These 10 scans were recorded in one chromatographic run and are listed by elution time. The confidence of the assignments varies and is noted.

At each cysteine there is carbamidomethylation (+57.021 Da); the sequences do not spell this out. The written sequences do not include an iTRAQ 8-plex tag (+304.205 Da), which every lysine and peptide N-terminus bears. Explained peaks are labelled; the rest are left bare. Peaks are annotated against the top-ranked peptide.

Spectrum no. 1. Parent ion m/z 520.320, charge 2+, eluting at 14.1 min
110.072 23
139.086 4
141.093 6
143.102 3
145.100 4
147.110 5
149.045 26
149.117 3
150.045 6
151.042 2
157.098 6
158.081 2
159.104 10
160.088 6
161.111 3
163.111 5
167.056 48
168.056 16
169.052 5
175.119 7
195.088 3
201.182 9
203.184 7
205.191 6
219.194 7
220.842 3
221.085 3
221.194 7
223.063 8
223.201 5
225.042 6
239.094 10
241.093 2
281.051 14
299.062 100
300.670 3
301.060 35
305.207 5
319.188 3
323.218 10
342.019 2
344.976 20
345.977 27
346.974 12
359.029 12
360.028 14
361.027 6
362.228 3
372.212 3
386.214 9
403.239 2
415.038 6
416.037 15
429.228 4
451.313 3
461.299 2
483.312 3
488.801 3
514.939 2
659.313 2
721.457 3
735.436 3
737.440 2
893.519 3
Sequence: no reliable match

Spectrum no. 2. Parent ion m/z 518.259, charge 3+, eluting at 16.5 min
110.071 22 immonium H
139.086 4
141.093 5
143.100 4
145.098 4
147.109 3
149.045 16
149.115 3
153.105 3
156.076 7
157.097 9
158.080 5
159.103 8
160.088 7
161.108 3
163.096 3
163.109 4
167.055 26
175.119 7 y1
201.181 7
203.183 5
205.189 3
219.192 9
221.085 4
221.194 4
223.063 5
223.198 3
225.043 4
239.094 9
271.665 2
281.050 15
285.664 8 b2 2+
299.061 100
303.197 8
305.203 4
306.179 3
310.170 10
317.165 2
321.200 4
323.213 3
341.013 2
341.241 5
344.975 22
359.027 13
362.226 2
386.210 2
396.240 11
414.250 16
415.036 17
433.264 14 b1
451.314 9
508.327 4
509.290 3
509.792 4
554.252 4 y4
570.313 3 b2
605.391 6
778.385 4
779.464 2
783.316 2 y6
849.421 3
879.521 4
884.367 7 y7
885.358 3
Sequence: QHVTNDYSER
Match confidence: 0.80

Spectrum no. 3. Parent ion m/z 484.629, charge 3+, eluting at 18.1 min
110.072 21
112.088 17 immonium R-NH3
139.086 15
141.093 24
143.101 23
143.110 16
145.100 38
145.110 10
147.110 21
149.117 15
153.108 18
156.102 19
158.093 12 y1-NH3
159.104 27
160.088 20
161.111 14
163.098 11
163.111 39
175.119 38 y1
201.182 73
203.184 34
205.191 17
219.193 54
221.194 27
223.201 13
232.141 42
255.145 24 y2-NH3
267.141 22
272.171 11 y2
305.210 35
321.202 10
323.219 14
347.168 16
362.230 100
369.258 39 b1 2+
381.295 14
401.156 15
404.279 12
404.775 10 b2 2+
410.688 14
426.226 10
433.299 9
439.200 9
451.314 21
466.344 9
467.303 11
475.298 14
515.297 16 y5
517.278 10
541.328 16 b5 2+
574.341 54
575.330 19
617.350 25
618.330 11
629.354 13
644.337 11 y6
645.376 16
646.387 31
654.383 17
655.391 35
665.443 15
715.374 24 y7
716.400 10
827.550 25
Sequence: KAEGSVPR
Match confidence: 0.90
Theoretical neutral mass: 1450.8717 Da; Share of listed intensity explained: 15%

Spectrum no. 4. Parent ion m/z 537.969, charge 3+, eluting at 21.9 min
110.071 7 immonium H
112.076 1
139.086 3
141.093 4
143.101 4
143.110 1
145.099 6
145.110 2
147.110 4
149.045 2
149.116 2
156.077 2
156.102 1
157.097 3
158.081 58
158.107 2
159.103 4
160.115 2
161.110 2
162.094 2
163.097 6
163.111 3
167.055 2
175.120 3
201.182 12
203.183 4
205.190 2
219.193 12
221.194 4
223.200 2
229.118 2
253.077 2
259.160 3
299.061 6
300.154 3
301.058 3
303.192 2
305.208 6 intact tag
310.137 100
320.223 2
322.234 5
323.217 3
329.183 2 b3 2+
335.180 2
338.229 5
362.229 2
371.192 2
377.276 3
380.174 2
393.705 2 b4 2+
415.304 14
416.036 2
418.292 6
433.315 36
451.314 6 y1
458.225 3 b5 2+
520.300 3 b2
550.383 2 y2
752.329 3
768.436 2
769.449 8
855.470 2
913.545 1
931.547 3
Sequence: SQHEEFVK
Match confidence: 0.75

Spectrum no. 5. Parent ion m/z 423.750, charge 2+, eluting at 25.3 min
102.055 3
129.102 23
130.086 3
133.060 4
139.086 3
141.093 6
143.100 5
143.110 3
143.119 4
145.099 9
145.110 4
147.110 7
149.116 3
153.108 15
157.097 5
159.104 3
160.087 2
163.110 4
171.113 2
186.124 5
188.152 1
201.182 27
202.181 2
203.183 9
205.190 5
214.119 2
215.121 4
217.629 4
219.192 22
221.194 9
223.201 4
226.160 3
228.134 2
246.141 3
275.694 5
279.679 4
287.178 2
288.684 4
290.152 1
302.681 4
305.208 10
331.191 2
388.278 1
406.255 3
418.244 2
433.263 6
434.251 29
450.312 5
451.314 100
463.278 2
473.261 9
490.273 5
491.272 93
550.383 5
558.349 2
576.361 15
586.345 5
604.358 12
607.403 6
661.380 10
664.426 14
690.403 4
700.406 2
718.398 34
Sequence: none found

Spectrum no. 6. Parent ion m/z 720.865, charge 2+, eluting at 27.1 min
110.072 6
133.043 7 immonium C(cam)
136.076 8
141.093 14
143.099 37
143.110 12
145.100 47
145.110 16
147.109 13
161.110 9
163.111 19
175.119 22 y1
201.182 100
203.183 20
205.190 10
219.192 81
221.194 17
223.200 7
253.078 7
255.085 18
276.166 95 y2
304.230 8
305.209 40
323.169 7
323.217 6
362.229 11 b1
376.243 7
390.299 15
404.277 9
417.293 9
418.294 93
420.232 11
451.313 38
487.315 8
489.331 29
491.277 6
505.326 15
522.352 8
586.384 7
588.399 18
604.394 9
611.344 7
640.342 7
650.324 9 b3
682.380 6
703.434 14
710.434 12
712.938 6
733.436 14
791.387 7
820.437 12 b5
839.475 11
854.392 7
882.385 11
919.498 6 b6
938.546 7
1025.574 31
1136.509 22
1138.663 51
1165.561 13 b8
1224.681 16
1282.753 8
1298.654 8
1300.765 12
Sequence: GQCVAVMDTR
Match confidence: 0.75

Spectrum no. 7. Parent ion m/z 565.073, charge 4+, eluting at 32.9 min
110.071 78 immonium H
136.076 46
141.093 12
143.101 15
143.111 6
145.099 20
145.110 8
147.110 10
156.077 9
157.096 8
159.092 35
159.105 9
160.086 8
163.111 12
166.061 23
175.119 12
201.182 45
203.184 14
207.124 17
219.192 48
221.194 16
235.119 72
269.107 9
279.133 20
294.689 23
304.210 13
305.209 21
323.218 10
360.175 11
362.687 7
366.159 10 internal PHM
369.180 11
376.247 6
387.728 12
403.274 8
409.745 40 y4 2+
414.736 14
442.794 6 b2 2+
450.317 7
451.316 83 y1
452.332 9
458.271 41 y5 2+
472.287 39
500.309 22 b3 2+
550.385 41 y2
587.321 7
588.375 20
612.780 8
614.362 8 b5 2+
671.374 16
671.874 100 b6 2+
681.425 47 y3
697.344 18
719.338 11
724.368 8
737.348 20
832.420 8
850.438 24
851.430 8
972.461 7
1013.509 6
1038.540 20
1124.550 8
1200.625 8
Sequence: FKDEVDPHMVK
Match confidence: 0.98
Theoretical neutral mass: 2256.2705 Da; Share of listed intensity explained: 36%

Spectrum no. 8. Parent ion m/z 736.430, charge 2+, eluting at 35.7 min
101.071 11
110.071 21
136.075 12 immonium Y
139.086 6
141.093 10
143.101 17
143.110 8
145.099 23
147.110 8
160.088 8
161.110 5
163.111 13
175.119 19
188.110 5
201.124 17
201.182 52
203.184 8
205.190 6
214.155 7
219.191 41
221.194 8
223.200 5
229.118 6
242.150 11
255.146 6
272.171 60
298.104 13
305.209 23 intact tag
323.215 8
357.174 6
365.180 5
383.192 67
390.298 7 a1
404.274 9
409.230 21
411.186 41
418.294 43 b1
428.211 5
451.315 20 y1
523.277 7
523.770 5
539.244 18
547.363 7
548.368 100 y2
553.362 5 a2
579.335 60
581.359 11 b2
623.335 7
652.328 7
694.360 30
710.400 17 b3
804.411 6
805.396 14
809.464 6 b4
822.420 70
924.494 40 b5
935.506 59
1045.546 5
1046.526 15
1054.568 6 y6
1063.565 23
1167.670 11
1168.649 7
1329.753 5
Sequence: LYEVDPK
Match confidence: 0.85
Theoretical neutral mass: 1470.8544 Da; Share of listed intensity explained: 24%

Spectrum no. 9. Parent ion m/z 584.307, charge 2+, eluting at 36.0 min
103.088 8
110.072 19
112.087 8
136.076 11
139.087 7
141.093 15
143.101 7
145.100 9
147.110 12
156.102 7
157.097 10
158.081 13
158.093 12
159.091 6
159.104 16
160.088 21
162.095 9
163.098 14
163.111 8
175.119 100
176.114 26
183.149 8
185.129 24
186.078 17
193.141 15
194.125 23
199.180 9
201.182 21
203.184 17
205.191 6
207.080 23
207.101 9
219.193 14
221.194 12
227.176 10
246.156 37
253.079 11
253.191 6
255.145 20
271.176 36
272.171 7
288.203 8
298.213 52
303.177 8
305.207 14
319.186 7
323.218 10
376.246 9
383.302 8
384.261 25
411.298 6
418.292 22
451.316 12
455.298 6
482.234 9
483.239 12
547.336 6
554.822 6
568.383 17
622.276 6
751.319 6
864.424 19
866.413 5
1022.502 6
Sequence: no confident match

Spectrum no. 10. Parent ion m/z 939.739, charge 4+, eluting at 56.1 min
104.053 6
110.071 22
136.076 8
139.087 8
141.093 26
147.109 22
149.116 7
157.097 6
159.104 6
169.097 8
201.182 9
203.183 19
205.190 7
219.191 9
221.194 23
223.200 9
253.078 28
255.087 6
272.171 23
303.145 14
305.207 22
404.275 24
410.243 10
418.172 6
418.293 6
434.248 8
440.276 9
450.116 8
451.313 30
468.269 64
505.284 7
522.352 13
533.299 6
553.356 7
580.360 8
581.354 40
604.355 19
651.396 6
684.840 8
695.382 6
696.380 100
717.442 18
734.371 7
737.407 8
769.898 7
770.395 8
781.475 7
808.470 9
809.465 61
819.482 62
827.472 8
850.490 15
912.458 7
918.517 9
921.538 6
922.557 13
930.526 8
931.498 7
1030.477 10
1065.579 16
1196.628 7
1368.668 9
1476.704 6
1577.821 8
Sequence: unidentified

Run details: Sampled organism(s): Penaeus vannamei. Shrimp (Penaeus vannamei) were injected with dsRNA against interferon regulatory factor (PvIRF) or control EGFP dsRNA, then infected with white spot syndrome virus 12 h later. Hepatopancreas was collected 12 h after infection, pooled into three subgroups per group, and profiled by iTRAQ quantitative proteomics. The sample: material: hepatopancreas; treatment: white spot syndrome virus infection; time: 12 h post infection. Digestion of the proteins employed trypsin. Data were collected on Q Exactive HF.